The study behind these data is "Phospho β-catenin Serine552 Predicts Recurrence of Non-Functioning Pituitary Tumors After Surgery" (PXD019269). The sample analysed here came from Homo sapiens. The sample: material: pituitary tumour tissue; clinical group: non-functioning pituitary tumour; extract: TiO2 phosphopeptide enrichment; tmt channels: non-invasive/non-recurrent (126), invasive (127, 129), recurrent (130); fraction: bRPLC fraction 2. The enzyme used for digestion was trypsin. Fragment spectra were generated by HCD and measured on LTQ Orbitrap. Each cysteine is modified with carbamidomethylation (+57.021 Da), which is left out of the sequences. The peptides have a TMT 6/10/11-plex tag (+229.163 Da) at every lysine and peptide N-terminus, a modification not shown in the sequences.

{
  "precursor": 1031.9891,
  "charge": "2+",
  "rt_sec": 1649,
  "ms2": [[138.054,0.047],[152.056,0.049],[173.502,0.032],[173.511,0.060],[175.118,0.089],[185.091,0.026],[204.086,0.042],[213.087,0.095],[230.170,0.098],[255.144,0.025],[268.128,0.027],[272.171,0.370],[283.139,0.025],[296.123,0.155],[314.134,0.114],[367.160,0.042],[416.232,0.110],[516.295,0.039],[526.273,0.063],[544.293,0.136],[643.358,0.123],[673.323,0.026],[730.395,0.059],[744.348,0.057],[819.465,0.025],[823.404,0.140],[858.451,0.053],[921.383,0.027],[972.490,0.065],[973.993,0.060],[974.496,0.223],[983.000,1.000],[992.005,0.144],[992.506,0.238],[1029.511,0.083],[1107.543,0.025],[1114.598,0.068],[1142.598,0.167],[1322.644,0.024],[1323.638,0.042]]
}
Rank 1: GEQVSQNGLPAEQGS[Phospho]PR
Confidence: 0.99
Calculated monoisotopic mass: 2061.9684 Da
Precursor mass error: -2.3 ppm
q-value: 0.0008
Stretches of unproven order: G1-E2, P10-S15
Fragment ions:
175.118	y(1)
230.170	cleaved tag
255.144	y(2)-NH3
272.171	y(2)
416.232	b(2)
516.295	a(3)
526.273	b(3)-H2O
544.293	b(3)
643.358	b(4)
730.395	b(5)
823.404	y(8)-H3PO4
858.451	b(6)
921.383	y(8)
972.490	b(7)
983.000	precursor-H3PO4^2+
1029.511	b(8)
1107.543	y(11)-H3PO4
1114.598	a(9)
1142.598	b(9)
1322.644	y(13)-H3PO4